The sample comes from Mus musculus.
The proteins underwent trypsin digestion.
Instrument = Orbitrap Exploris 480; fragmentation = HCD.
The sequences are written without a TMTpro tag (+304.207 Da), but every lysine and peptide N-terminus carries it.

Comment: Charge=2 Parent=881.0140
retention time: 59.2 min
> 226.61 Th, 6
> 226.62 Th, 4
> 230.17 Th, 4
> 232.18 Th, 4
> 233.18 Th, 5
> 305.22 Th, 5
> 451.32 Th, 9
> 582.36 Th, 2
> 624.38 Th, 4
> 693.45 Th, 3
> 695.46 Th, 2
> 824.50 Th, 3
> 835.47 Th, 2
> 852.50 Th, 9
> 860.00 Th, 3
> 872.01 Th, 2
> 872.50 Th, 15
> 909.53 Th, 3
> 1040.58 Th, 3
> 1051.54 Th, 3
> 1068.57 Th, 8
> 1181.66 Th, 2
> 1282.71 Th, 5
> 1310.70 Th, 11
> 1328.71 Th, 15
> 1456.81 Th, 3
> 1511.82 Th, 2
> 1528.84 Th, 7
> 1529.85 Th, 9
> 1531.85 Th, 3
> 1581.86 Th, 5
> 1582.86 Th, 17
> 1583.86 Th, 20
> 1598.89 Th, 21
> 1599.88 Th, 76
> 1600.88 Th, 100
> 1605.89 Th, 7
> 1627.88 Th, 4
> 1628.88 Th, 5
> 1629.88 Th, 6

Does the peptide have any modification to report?
None.

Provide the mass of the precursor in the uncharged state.
From (m/z − 1.00728) × 2 we get 1760.013 Da.

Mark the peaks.
cleaved tag	305.22
y1	451.32
b2	624.38
y3	693.45
a3	695.46
a4	824.50
b4-NH3	835.47
b4	852.50
prec-H2O^2+	872.01
prec-NH3^2+	872.50
y5	909.53
a6	1040.58
b6-NH3	1051.54
b6	1068.57
b7	1181.66
a8	1282.71
b8	1310.70

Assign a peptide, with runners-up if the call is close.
{"YRVESELEK": 0.99}